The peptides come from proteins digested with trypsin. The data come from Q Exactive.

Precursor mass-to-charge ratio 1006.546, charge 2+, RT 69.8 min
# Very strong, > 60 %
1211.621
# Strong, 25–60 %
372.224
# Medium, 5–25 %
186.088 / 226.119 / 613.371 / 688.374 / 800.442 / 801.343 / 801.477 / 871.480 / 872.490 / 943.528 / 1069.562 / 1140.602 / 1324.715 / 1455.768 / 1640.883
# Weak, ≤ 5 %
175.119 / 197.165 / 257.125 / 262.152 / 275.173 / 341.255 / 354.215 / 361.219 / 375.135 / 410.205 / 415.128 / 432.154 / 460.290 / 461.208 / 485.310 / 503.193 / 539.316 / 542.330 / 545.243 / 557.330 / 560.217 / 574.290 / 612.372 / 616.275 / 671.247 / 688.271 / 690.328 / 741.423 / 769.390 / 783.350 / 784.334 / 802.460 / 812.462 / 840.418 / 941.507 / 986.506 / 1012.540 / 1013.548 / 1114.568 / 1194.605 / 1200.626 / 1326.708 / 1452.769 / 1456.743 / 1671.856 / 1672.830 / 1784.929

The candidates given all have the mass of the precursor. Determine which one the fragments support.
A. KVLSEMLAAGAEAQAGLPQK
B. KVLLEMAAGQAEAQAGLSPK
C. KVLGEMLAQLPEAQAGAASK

A.

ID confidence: almost certain
Assigned peaks: 275.17 [y2] | 372.22 [y3] | 485.31 [y4] | 542.33 [y5] | 613.37 [y6] | 741.42 [y7] | 812.46 [y8] | 941.51 [y9] | 1012.54 [y10] | 1069.56 [y11] | 1140.60 [y12] | 1211.62 [y13] | 1324.72 [y14] | 1455.77 [y15] | 1671.86 [y17] | 1784.93 [y18] | 341.26 [b3] | 557.33 [b5] | 688.37 [b6] | 872.49 [b8] | 943.53 [b9] | 1200.63 [b12] | 1640.88 [b17] | 354.22 [y3-H2O] | 1194.61 [y13-NH3] | 539.32 [b5-H2O] | 1452.77 [b15-H2O] | 226.12 [int(PQ)] | 257.13 [int(QAG)] | 461.21 [int(LSEM)] | 1013.55 [y10 iso1]